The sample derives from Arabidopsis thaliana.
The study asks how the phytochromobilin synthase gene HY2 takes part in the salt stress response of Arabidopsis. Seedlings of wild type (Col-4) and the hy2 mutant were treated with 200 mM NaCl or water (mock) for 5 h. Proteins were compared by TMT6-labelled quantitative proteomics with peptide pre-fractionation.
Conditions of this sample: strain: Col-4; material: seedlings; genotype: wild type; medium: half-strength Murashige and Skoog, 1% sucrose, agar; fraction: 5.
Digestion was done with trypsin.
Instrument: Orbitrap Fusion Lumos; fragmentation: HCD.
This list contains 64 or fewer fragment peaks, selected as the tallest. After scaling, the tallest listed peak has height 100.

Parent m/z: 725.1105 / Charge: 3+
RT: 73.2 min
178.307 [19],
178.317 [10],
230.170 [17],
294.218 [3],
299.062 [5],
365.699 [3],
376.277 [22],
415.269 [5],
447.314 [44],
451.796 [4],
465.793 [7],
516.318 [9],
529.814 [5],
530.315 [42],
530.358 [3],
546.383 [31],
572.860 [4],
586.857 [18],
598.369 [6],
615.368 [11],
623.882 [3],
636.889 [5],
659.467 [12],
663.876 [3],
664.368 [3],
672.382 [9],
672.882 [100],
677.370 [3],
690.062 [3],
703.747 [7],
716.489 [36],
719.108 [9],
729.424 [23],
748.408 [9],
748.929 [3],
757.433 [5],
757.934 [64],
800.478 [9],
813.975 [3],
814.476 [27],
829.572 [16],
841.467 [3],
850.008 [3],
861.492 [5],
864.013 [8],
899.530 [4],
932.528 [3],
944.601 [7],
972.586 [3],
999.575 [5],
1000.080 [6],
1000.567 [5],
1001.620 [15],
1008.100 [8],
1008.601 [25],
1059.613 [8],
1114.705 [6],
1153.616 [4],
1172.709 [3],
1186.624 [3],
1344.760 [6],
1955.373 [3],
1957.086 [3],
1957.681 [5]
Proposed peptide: (tmt)-K(tmt)QNTELGDLGLVAK(tmt)
Chance of being right: 0.99
Theoretical neutral mass: 2172.3087 Da; Precursor mass error: +0.5 ppm; Explained intensity: 73%; Precursor neutral mass: 2172.310 Da; Order taken from the database: Q2-N3
Ions assigned:
230.170,cleaved tag
294.218,b1²⁺
376.277,y1
415.269,b3²⁺
447.314,y2
465.793,b4²⁺
530.315,b5²⁺
546.383,y3
586.857,b6²⁺
615.368,b7²⁺
659.467,y4
663.876,b8-H2O²⁺
664.368,b8-NH3²⁺
672.882,b8²⁺
716.489,y5
719.108,precursor-H2O³⁺
729.424,b9²⁺
748.929,b10-H2O²⁺
757.934,b10²⁺
814.476,b11²⁺
829.572,y6
864.013,b12²⁺
899.530,b13²⁺
944.601,y7
1001.620,y8
1059.613,b5
1114.705,y9
1172.709,b6
1344.760,b8
Likely also present: (tmt)-TSTASAIASPSQGWPVINR [z=3] - y5 598.369, b5 677.370, b6 748.408, y7 841.467, b7 861.492, b8 932.528, y10 1153.616